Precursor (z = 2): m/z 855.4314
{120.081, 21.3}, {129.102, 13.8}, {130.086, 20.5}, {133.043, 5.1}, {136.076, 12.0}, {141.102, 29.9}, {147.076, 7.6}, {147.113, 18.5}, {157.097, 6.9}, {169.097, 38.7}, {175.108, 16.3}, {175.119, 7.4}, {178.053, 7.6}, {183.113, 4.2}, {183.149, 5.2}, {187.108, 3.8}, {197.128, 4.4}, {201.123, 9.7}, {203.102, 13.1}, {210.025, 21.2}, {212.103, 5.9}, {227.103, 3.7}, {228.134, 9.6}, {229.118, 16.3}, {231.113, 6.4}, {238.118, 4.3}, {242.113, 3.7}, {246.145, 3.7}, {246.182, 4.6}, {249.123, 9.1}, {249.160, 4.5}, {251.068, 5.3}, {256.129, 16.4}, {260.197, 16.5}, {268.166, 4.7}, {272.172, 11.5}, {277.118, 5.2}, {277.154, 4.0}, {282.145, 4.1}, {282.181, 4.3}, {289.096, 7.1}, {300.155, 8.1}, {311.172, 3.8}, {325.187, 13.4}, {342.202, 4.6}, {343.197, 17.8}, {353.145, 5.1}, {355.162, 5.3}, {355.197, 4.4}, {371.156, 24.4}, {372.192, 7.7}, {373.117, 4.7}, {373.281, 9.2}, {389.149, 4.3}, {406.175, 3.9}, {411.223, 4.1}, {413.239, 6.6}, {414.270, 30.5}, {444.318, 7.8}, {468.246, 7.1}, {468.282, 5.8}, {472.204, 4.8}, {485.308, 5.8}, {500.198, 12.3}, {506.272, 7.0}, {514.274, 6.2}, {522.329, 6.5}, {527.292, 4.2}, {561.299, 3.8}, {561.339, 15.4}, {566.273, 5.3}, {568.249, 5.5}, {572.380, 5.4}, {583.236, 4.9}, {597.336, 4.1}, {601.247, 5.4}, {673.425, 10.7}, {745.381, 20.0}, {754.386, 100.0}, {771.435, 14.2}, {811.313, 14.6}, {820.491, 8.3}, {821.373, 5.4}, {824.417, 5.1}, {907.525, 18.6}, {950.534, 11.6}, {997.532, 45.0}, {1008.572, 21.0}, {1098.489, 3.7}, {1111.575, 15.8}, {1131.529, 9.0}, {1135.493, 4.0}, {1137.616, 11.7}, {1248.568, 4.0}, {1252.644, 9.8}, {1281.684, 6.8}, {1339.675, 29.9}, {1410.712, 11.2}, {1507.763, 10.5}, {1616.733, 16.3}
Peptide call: TTPASDETSFTQALLK
Chance of being right: 0.99
Mods: none | Elemental formula: C74H120N18O28 | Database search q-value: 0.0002 | Protein match: DZF domain-containing protein (PLOB_00016458, A0ABN8MQ13) | Taxon: Porites lobata | Neutral mass: 1708.848 Da | Stretches of unproven order: none
Ions assigned:
120.081	immonium F
129.102	y1-H2O
130.086	y1-NH3
147.113	y1
175.108	a2
203.102	b2
238.118	internal PAS-H2O
256.129	internal PAS
260.197	y2
282.145	b3-H2O
300.155	b3
371.156	internal PASD
373.281	y3
444.318	y4
500.198	internal PASDE
572.380	y5
601.247	internal PASDET
673.425	y6
745.381	y14-H2O++
754.386	y14++
820.491	y7
907.525	y8
1008.572	y9
1137.616	y10
1252.644	y11
1339.675	y12
1410.712	y13
1507.763	y14

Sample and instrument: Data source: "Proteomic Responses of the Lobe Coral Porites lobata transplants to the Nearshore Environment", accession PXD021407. Biological source: Porites lobata. Conditions of this sample: material: coral fragment; extract: host S9 post-mitochondrial protein fraction, tryptic digest. Protease for the digest: trypsin. Fragment spectra were generated by HCD and measured on Q Exactive.